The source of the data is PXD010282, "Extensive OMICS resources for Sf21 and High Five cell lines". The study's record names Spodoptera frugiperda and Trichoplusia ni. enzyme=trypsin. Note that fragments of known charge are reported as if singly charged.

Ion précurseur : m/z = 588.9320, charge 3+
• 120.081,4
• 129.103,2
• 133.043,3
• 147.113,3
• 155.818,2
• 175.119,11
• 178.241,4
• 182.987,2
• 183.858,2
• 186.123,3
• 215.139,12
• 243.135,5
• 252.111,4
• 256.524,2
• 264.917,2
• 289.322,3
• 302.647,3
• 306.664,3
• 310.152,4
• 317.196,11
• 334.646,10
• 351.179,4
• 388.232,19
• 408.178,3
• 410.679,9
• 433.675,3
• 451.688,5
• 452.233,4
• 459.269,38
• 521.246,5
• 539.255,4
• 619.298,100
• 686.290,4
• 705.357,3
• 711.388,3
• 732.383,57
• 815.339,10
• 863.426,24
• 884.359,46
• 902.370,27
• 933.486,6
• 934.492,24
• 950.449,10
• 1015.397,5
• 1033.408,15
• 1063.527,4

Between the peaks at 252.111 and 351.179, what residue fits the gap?
The match is valine (V): gap 99.068, residue mass 99.068.

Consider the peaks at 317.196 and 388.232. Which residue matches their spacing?
Observed 71.036, residue mass 71.037, matched to alanine (A).

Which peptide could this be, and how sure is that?
#1 HNVTSM(ox)ESMLC(cam)AAAAR (99%)

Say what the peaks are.
175.119 is y1 | 317.196 is y3 | 388.232 is y4 | 459.269 is y5 | 619.298 is y6 | 310.152 is y6^2 | 732.383 is y7 | 863.426 is y8 | 950.449 is y9 | 252.111 is b2 | 351.179 is b3 | 452.233 is b4 | 539.255 is b5 | 686.290 is b6 | 815.339 is b7 | 408.178 is b7^2 | 902.370 is b8 | 451.688 is b8^2 | 1033.408 is b9 | 521.246 is b5-H2O | 334.646 is b6-H2O^2 | 884.359 is b8-H2O | 1015.397 is b9-H2O | 133.043 is imm(C(cam))

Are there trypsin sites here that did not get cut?
Count: 0.

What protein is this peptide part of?
long-chain-fatty-acid--CoA ligase (LOC113493061, A0A7E5VEC6, Trichoplusia ni), residues 89 to 104.

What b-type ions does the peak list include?
b2, b3, b4, b5, b6, b7, b8 and b9.

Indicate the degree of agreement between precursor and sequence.
Expected m/z 588.9324; deviation -0.6 ppm.